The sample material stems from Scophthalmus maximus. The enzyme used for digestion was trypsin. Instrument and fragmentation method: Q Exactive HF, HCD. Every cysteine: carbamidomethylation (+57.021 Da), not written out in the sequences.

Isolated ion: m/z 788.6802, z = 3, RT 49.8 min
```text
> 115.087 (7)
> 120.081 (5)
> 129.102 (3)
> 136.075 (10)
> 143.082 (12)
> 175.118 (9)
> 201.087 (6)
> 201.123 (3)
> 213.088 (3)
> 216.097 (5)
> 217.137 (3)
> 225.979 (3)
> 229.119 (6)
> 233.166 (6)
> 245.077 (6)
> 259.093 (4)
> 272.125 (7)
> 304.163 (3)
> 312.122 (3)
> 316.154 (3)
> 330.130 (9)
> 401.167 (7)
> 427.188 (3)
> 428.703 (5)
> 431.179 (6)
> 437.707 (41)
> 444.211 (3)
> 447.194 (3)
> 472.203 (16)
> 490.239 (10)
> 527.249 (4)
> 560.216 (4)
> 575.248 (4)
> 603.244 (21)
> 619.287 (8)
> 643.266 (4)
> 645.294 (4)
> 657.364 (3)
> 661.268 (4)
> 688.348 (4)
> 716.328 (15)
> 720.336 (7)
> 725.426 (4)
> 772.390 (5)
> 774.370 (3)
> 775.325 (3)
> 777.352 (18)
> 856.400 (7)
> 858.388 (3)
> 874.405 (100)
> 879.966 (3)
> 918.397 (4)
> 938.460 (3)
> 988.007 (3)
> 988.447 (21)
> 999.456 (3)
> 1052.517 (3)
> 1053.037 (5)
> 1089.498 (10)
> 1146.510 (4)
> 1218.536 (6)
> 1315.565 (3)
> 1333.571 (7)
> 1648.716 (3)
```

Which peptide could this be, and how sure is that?
AAEEAMISDLDETNPGTEWER (prob. 0.99)

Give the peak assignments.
[(175.12, "y1"), (304.16, "y2"), (490.24, "y3"), (619.29, "y4"), (720.34, "y5"), (777.35, "y6"), (874.41, "y7"), (437.71, "y7^2"), (988.45, "y8"), (1089.50, "y9"), (1218.54, "y10"), (1333.57, "y11"), (1648.72, "y14"), (143.08, "b2"), (272.13, "b3"), (401.17, "b4"), (472.20, "b5"), (603.24, "b6"), (716.33, "b7"), (918.40, "b9"), (1146.51, "b11"), (856.40, "y7-H2O"), (428.70, "y7-H2O^2"), (1315.57, "y11-H2O"), (115.09, "a2"), (444.21, "a5"), (575.25, "a6"), (201.09, "int. AE"), (201.12, "int. IS"), (216.10, "int. TN"), (229.12, "int. DL"), (245.08, "int. DE"), (259.09, "int. EE"), (312.12, "int. AEE-H2O"), (330.13, "int. AEE"), (431.18, "int. SDLD"), (447.19, "int. MISD")]

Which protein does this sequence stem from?
Bifunctional UDP-N-acetylglucosamine 2-epimerase/N-acetylmannosamine kinase (SMAX5B_007359, A0A2U9BPI2), residues 962 to 982 (shared; other genes: 2).

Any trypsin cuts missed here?
The peptide contains none.

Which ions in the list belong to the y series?
y1, y2, y3, y4, y5, y6, y7, y8, y9, y10, y11 and y14.